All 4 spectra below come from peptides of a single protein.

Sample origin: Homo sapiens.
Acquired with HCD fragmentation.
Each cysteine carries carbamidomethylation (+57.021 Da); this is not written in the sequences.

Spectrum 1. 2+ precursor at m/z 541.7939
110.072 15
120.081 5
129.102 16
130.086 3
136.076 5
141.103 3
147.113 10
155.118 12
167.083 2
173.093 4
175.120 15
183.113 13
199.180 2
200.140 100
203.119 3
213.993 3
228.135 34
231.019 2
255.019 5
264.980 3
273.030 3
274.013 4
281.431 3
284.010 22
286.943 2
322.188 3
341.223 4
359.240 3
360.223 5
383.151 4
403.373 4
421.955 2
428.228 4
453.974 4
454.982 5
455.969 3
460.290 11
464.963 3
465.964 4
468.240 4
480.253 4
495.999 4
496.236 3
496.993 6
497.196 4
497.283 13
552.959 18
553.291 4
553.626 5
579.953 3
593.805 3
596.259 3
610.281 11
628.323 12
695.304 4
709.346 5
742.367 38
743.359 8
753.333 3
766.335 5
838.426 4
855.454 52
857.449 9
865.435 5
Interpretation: NIINMHNVK (confidence 99%)
Ions assigned: 147.113 (y1), 360.223 (y3), 497.283 (y4), 628.323 (y5), 742.367 (y6), 855.454 (y7), 428.228 (y7++), 228.135 (b2), 341.223 (b3), 129.102 (y1-H2O), 130.086 (y1-NH3), 480.253 (y4-NH3), 838.426 (y7-NH3), 200.140 (a2), 383.151 (internal-NMH), 496.236 (internal-INMH), 497.196 (internal-NMHN), 110.072 (imm H)

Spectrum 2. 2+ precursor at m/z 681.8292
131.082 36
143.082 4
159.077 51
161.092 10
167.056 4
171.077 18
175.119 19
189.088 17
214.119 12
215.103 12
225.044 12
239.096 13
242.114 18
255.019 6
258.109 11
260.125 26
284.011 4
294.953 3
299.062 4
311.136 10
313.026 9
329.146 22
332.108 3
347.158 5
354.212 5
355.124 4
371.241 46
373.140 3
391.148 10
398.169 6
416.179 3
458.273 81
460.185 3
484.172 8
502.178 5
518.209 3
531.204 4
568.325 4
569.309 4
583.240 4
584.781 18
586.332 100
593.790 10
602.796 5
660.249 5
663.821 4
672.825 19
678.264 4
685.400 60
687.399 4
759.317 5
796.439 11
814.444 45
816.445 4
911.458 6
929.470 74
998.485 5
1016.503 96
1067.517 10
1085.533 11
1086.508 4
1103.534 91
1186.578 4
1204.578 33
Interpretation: SATSSDEVQSPVR (confidence 99%)
Ions assigned: 175.119 (y1), 371.241 (y3), 458.273 (y4), 586.332 (y5), 685.400 (y6), 814.444 (y7), 929.470 (y8), 1016.503 (y9), 1103.534 (y10), 1204.578 (y11), 602.796 (y11++), 159.077 (b2), 260.125 (b3), 347.158 (b4), 678.264 (b7), 354.212 (y3-NH3), 568.325 (y5-H2O), 569.309 (y5-NH3), 796.439 (y7-H2O), 911.458 (y8-H2O), 998.485 (y9-H2O), 1085.533 (y10-H2O), 1086.508 (y10-NH3), 1186.578 (y11-H2O), 593.790 (y11-H2O++), 242.114 (b3-H2O), 329.146 (b4-H2O), 416.179 (b5-H2O), 531.204 (b6-H2O), 660.249 (b7-H2O), 759.317 (b8-H2O), 131.082 (a2), 672.825 (parent-H2O++), 161.092 (internal-TS-CO), 171.077 (internal-TS-H2O), 189.088 (internal-TS), 332.108 (internal-SDE), 391.148 (internal-TSSD)

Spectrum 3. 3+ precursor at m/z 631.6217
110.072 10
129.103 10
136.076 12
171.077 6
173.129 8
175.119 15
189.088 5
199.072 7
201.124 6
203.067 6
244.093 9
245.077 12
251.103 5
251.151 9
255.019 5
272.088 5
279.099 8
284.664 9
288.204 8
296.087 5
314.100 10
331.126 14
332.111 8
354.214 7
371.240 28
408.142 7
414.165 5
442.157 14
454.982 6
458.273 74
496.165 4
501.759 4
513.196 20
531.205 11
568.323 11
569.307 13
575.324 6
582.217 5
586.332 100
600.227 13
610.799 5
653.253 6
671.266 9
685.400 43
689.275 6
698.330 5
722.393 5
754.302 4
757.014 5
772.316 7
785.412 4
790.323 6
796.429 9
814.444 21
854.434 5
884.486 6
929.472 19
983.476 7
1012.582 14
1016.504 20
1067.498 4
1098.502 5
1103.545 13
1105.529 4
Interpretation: ESDQASATSSDEVQSPVR (confidence 99%)
Ions assigned: 175.119 (y1), 371.240 (y3), 458.273 (y4), 586.332 (y5), 685.400 (y6), 814.444 (y7), 929.472 (y8), 1016.504 (y9), 1103.545 (y10), 332.111 (b3), 531.205 (b5), 689.275 (b7), 790.323 (b8), 354.214 (y3-NH3), 568.323 (y5-H2O), 569.307 (y5-NH3), 284.664 (y5-H2O++), 796.429 (y7-H2O), 199.072 (b2-H2O), 314.100 (b3-H2O), 442.157 (b4-H2O), 513.196 (b5-H2O), 600.227 (b6-H2O), 671.266 (b7-H2O), 772.316 (b8-H2O), 189.088 (a2), 203.067 (internal-SD), 244.093 (internal-DQ), 245.077 (internal-DE), 331.126 (internal-SDQ)

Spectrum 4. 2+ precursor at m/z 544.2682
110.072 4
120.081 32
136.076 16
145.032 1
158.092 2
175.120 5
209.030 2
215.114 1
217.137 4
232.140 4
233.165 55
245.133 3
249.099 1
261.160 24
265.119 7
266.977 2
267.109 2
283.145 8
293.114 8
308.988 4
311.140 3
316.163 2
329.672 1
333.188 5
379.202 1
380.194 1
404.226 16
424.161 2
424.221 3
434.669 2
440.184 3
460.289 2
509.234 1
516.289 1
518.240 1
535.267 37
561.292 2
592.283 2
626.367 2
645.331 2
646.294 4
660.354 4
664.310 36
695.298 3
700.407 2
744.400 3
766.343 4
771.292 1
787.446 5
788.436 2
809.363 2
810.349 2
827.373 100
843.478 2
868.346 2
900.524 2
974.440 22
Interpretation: IFYEMATGR (confidence 99%)
Ions assigned: 175.120 (y1), 232.140 (y2), 333.188 (y3), 404.226 (y4), 535.267 (y5), 664.310 (y6), 827.373 (y7), 974.440 (y8), 261.160 (b2), 424.221 (b3), 158.092 (y1-NH3), 215.114 (y2-NH3), 316.163 (y3-NH3), 518.240 (y5-NH3), 646.294 (y6-H2O), 809.363 (y7-H2O), 810.349 (y7-NH3), 233.165 (a2), 265.119 (internal-YE-CO), 283.145 (internal-FY-CO), 293.114 (internal-YE), 311.140 (internal-FY), 440.184 (internal-FYE), 120.081 (imm F), 136.076 (imm Y)

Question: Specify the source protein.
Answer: Cyclin-dependent kinase 16 (CDK16, Q00536).

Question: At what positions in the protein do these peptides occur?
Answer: ESDQASATSSDEVQSPVR (81-98), SATSSDEVQSPVR (86-98), NIINMHNVK (256-264), IFYEMATGR (351-359).

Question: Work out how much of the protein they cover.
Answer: They account for 36 of the protein's 496 residues (7%).